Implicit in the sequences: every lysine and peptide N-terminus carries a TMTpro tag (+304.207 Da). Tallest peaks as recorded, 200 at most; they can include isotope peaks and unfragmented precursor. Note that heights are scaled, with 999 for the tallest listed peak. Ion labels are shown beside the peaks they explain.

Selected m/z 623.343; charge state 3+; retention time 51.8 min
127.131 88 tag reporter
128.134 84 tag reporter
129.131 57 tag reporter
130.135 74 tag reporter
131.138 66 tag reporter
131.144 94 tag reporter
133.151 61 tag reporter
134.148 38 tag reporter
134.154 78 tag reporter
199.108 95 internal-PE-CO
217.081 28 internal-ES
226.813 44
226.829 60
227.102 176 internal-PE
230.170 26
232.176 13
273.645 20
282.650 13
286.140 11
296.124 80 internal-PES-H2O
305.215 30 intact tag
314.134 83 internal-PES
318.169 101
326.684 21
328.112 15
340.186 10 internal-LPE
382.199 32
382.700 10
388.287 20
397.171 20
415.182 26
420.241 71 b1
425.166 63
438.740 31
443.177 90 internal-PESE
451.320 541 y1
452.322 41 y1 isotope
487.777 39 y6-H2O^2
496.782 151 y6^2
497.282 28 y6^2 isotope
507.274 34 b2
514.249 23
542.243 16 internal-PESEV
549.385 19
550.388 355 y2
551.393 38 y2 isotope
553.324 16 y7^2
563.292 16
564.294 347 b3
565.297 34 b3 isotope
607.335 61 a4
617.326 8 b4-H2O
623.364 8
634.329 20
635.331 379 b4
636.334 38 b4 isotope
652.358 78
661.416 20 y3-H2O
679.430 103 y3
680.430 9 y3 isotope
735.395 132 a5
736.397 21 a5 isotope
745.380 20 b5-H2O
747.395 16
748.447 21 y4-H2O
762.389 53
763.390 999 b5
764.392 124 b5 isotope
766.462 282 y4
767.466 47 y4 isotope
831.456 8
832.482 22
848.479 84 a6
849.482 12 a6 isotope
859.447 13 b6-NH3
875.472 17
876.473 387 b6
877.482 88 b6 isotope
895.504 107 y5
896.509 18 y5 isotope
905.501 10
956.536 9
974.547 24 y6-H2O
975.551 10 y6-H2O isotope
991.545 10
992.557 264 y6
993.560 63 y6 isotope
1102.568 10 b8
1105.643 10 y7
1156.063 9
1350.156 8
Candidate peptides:
1. DSGAQLPESEVK | near certain
Chemical formula: C68[13C]14H136N16[15N]4O28; Calculated monoisotopic mass: 1867.0184 Da; Bonds covered: 11 of 11; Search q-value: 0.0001; Neutral mass: 1867.007 Da

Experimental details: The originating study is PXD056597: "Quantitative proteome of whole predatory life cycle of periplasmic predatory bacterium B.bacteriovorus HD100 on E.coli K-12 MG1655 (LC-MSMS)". Biological source: Bdellovibrio bacteriovorus HD100. Cell pellets boiled in SDS/DTT, SP3 cleanup, trypsin digestion, TMTpro 18-plex labelling with pooled reference, high-pH reversed-phase prefractionation into 9 pools, nano-LC C18 DDA on Orbitrap with HCD. Recorded for this sample: strain: HD100 and K-12 MG1655; material: cell pellet; genotype: wild type; medium: Ca/HEPES buffer. The proteins were cleaved with trypsin. The measurements were made on Orbitrap Fusion Lumos.